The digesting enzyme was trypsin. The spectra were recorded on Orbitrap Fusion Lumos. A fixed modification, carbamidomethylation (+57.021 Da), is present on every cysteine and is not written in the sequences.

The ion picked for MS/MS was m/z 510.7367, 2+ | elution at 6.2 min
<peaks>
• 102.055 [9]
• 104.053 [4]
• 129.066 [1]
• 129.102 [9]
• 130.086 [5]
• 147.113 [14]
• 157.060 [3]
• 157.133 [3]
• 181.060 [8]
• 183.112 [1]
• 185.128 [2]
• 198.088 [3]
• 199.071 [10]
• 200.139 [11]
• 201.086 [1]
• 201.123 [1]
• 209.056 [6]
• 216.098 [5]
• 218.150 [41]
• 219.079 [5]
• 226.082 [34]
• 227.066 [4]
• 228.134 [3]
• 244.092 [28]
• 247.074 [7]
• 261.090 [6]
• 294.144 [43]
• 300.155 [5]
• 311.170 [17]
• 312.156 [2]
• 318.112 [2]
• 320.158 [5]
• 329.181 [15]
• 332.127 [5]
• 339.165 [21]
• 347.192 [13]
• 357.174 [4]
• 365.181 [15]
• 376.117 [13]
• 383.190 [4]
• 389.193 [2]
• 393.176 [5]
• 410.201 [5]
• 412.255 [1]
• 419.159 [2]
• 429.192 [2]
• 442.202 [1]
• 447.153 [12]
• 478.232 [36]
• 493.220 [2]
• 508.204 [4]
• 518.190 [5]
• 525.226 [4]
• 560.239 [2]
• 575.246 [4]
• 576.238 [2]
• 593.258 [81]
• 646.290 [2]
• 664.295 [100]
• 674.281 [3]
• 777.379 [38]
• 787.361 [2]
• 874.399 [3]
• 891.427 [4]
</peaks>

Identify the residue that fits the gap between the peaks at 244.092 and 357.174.
Measured gap 113.082 versus residue mass 113.084: a match to leucine or isoleucine (L/I).

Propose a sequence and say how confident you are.
ENLADMEAK 99%

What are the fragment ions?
[(147.113, "y1"), (218.150, "y2"), (347.192, "y3"), (478.232, "y4"), (593.258, "y5"), (664.295, "y6"), (777.379, "y7"), (389.193, "y7++"), (891.427, "y8"), (244.092, "b2"), (357.174, "b3"), (674.281, "b6"), (129.102, "y1-H2O"), (130.086, "y1-NH3"), (200.139, "y2-H2O"), (201.123, "y2-NH3"), (575.246, "y5-H2O"), (646.290, "y6-H2O"), (874.399, "y8-NH3"), (226.082, "b2-H2O"), (227.066, "b2-NH3"), (339.165, "b3-H2O"), (410.201, "b4-H2O"), (525.226, "b5-H2O"), (102.055, "a1"), (216.098, "a2"), (329.181, "a3"), (157.133, "LA-CO internal"), (185.128, "LA internal"), (201.086, "EA internal"), (219.079, "DM-CO internal"), (228.134, "NL internal"), (247.074, "DM internal"), (261.090, "ME internal"), (300.155, "LAD internal"), (318.112, "ADM internal"), (332.127, "MEA internal"), (376.117, "DME internal"), (447.153, "ADME internal"), (104.053, "imm. M")]

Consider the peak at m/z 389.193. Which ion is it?
Ion y7++ is the peak at m/z 389.193: the last 7 residues (LADMEAK), charge 2+.

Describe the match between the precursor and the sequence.
Referenced to the computed m/z of 510.7370, the error is -0.5 ppm.